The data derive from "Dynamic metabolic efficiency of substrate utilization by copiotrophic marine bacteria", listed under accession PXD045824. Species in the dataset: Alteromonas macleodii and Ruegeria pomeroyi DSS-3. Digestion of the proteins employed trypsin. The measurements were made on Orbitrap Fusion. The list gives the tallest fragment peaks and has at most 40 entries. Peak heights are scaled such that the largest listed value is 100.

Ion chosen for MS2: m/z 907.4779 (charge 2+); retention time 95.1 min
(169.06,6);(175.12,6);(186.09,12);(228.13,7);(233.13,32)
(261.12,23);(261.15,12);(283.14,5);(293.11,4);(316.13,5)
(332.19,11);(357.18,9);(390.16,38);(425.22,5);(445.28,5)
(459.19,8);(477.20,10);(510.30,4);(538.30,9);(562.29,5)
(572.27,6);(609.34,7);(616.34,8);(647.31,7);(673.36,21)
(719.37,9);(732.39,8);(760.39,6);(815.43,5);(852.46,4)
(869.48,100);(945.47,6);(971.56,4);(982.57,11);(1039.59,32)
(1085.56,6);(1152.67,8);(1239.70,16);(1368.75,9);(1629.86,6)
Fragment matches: 261.15 = y3+, 332.19 = y4+, 445.28 = y5+, 616.34 = y7+, 673.36 = y8+, 869.48 = y10+, 982.57 = y11+, 1039.59 = y12+, 1152.67 = y13+, 1239.70 = y14+, 1368.75 = y15+, 186.09 = b2+, 283.14 = b3+, 945.47 = b9+, 852.46 = y10-NH3+, 169.06 = b2-NH3+, 228.13 = int(NI), 233.13 = int(PY-CO), 261.12 = int(PY), 293.11 = int(YE), 390.16 = int(PYE), 425.22 = int(PVGGN), 477.20 = int(PYES), 538.30 = int(PVGGNI), 647.31 = int(PYESLG)
Peptide call: GQPYESLGLPVGGNIAGGK, probability 99%
Calculated mass: 1812.9370 Da
Mass error: +2.3 ppm
Backbone bonds with an ion: 13 of 18
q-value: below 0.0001
Protein match: Outer membrane protein, OMP85 family (SPO0868, Q5LV34)
Location: 499-517
Measured neutral mass: 1812.941 Da